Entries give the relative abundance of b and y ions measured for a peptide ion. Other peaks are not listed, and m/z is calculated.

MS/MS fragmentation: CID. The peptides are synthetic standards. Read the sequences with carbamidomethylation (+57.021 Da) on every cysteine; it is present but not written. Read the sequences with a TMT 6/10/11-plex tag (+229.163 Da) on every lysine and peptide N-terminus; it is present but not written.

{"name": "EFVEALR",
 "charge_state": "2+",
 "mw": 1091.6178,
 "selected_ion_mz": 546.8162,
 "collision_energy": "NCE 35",
 "mz": [175.119,288.203,359.240,367.713,488.283,506.281,587.351,605.350,734.392,805.429,918.513],
 "height": [22.00,3.00,83.01,4.00,7.00,15.00,10.00,38.99,100.00,54.98,33.01],
 "annotation": ["y1","y2","y3","y6 2+","y4","b2","y5","b3","b4","b5","b6"]}

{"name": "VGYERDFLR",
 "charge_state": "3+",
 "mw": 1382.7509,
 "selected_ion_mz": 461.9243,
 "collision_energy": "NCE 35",
 "mz": [175.119,288.203,329.239,353.703,386.260,417.737,418.225,435.271,475.251,499.756,528.267,548.785,549.323,550.298,605.327,678.366,1096.562],
 "height": [23.00,6.00,5.00,45.00,18.99,18.01,8.00,48.00,54.98,1.00,14.00,36.01,52.00,33.01,100.00,29.00,1.00],
 "annotation": ["y1","y2","b1","y5 2+","b2","b5 2+","y6 2+","y3","b6 2+","y7 2+","y8 2+","b7 2+","b3","y4","b8 2+","b4","b7"]}

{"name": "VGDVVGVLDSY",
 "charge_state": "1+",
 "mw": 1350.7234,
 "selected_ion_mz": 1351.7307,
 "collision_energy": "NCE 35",
 "mz": [386.260,501.287,600.355,699.424,756.445,855.514,968.598,1083.625,1170.657],
 "height": [1.00,54.98,28.00,33.01,45.00,48.00,26.00,100.00,20.00],
 "annotation": ["b2","b3","b4","b5","b6","b7","b8","b9","b10"]}

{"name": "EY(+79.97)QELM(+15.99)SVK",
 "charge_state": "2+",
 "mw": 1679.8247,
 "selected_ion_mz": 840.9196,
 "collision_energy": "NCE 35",
 "mz": [359.213,376.276,475.344,476.273,562.376,602.242,709.412,730.301,822.496,859.344,951.538,972.428,1079.597,1119.463,1206.495,1305.564,1322.626],
 "height": [18.99,100.00,25.00,7.00,49.00,12.00,18.01,33.01,31.01,37.99,7.00,46.00,7.00,25.00,3.00,9.00,10.00],
 "annotation": ["b1","y1","y2","y6 2+","y3","b2","y4","b3","y5","b4","y6","b5","y7","b6","b7","b8","y8"]}

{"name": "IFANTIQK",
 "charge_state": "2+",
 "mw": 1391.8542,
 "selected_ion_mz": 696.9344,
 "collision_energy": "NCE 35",
 "mz": [343.254,359.737,376.276,452.277,490.323,504.334,525.811,561.360,617.418,675.403,718.466,776.450,832.509,889.534,903.546,1017.593,1050.615],
 "height": [54.98,2.00,29.00,1.00,47.00,45.00,1.00,31.01,31.01,37.99,23.00,26.00,37.01,25.00,38.99,29.00,100.00],
 "annotation": ["b1","y4 2+","y1","y6 2+","b2","y2","y7 2+","b3","y3","b4","y4","b5","y5","b6","y6","b7","y7"]}

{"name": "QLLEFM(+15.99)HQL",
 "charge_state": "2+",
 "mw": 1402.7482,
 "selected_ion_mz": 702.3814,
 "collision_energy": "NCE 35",
 "mz": [260.160,358.229,397.219,471.313,544.255,572.805,584.397,636.834,691.323,713.440,820.366,860.508,933.450,1007.543,1046.534,1144.602],
 "height": [1.12,2.25,6.74,3.37,2.25,12.36,5.62,100.00,3.37,14.61,2.25,10.11,1.12,21.35,1.12,8.99],
 "annotation": ["y2","b1","y3","b2","y4","b7 2+","b3","b8 2+","y5","b4","y6","b5","y7","b6","y8","b7"]}

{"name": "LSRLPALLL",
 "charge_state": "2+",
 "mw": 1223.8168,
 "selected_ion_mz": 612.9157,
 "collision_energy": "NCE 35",
 "mz": [245.186,343.254,398.276,430.286,434.284,490.826,526.360,547.368,586.387,639.444,699.471,795.545,867.561,882.577,980.645,1093.729],
 "height": [5.00,4.00,2.00,1.00,13.00,64.01,4.00,100.00,7.00,2.00,5.00,2.00,7.00,12.00,25.00,3.00],
 "annotation": ["y2","b1","y7 2+","b2","b6 2+","b7 2+","y5","b8 2+","b3","y6","b4","y7","b6","y8","b7","b8"]}

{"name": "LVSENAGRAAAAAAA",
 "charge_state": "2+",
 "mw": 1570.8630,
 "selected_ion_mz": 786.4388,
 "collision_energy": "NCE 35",
 "mz": [343.254,442.323,529.355,564.322,599.841,635.359,658.397,670.878,672.379,706.396,729.400,741.915,772.440,800.437,843.477,900.499,914.480,1043.523,1056.600,1130.555,1198.674,1229.623,1269.711,1340.748,1411.786],
 "height": [16.00,13.00,14.00,3.00,8.00,20.00,11.00,62.01,3.00,100.00,6.00,97.02,5.00,4.00,6.00,3.00,16.00,6.00,2.00,25.00,3.00,23.00,2.00,2.00,1.00],
 "annotation": ["b1","b2","b3","b9 2+","b10 2+","b11 2+","b4","b12 2+","y8","b13 2+","y9","b14 2+","b5","y10","b6","b7","y11","y12","b8","y13","b10","y14","b11","b12","b13"]}

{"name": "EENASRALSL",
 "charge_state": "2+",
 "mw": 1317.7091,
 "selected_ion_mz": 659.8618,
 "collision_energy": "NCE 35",
 "mz": [219.134,280.182,332.218,359.213,403.255,416.238,458.738,480.759,488.255,494.256,550.799,559.356,594.315,602.298,673.335,717.425,760.367,831.468,916.469,960.511,987.506,1100.590],
 "height": [8.00,1.00,3.00,32.01,1.00,1.00,87.01,12.00,45.00,37.01,47.00,18.99,100.00,36.01,37.01,15.00,20.00,48.00,2.00,37.01,2.00,4.00],
 "annotation": ["y2","y5 2+","y3","b1","y4","y8 2+","b6 2+","y9 2+","b2","b7 2+","b8 2+","y5","b9 2+","b3","b4","y7","b5","y8","b6","y9","b7","b8"]}

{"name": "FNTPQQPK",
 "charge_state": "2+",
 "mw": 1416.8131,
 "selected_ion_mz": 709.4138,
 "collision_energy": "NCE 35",
 "mz": [376.276,377.239,413.753,464.277,473.328,491.282,592.329,601.387,689.382,729.446,817.441,826.498,927.546,945.499,1041.589,1042.552],
 "height": [18.01,16.00,1.00,2.00,100.00,23.00,66.02,10.00,3.00,4.00,18.01,93.02,18.01,72.02,26.00,10.00],
 "annotation": ["y1","b1","y5 2+","y6 2+","y2","b2","b3","y3","b4","y4","b5","y5","y6","b6","y7","b7"]}

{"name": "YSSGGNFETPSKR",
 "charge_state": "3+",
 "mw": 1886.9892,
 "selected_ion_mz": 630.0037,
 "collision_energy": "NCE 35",
 "mz": [310.208,358.734,393.234,409.258,473.780,480.266,532.377,547.314,567.298,604.335,619.409,661.357,681.341,704.873,716.462,748.389,795.383,817.509,857.446,942.452,946.552,1071.495,1093.620,1172.542,1321.706],
 "height": [1.10,14.28,13.18,100.00,2.20,8.79,1.10,7.69,7.69,5.49,4.39,15.38,10.99,20.87,21.97,71.44,37.35,10.99,51.66,13.18,4.39,56.05,2.20,8.79,1.10],
 "annotation": ["y3 2+","y4 2+","b1","y5 2+","y6 2+","b2","y2","y7 2+","b3","y8 2+","y3","y10 2+","b5","y11 2+","y4","y12 2+","b6","y5","b12 2+","b7","y6","b8","y7","b9","y10"]}

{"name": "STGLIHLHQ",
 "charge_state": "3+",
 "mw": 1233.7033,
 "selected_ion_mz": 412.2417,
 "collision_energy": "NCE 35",
 "mz": [147.076,267.643,284.135,324.185,380.727,397.219,419.753,475.271,476.295,534.278,544.824,588.355,647.362,701.440,838.498,951.582],
 "height": [27.00,37.01,15.00,27.00,4.00,50.00,45.00,26.00,35.01,45.00,100.00,72.02,10.00,34.01,4.00,13.00],
 "annotation": ["y1","y4 2+","y2","y5 2+","y6 2+","y3","b6 2+","b3","b7 2+","y4","b8 2+","b4","y5","b5","b6","b7"]}